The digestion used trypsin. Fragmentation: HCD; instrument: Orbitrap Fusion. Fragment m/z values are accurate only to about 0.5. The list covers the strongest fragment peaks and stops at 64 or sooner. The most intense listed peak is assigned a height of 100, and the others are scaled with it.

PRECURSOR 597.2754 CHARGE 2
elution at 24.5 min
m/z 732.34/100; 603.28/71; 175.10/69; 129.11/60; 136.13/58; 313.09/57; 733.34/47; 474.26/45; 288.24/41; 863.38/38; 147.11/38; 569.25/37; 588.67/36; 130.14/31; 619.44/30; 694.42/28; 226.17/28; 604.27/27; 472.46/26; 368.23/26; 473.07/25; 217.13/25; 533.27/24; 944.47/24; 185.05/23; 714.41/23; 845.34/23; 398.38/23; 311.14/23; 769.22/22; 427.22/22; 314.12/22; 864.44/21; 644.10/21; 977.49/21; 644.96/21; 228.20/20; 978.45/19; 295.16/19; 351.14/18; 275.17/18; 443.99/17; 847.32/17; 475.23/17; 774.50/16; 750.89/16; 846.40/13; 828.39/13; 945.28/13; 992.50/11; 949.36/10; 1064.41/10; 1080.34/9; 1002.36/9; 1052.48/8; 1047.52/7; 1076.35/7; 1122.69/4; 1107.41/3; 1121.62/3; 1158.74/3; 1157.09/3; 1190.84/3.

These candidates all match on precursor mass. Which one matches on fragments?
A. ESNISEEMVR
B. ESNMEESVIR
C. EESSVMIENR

ESNMEESVIR, listed as B. Totals of matched b and y ions: 6 for A, 9 for B and 2 for C.

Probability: 99%
Peak assignments:
mz,ion
732.34,y6
603.28,y5
175.10,y1
313.09,b3-H2O
733.34,y6+i
474.26,y4
288.24,y2
863.38,y7
588.67,prec-H2O²⁺
604.27,y5+i
217.13,b2
845.34,y7-H2O
864.44,y7+i
977.49,y8
475.23,y4+i
1064.41,y9
1002.36,b9-NH3
1047.52,y9-NH3